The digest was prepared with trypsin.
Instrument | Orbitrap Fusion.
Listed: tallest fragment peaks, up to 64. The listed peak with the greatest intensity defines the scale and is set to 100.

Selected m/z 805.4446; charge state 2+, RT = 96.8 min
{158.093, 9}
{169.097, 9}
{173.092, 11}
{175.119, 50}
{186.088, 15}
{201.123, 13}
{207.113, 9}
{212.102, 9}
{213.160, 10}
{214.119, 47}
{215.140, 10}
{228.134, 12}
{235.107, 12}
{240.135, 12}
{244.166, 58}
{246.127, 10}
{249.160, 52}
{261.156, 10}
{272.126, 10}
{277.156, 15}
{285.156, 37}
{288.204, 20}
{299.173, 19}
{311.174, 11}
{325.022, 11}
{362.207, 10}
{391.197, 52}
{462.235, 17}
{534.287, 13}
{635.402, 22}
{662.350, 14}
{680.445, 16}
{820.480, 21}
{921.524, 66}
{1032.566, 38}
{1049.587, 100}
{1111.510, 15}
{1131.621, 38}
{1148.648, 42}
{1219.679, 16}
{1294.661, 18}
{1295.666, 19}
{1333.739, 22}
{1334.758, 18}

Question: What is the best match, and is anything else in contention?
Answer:
1. YLNAVQTNAPHLLR	99%

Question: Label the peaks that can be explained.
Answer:
* 158.093 = y1-NH3
* 169.097 = int AP
* 175.119 = y1
* 186.088 = int NA
* 228.134 = int LN
* 249.160 = a2
* 277.156 = b2
* 285.156 = int NAV
* 288.204 = y2
* 299.173 = int LNA
* 391.197 = b3
* 462.235 = b4
* 635.402 = y5
* 820.480 = y7
* 921.524 = y8
* 1032.566 = y9-NH3
* 1049.587 = y9
* 1131.621 = y10-NH3
* 1148.648 = y10
* 1219.679 = y11
* 1333.739 = y12

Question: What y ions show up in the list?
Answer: y1, y2, y5, y7, y8, y9, y10, y11 and y12.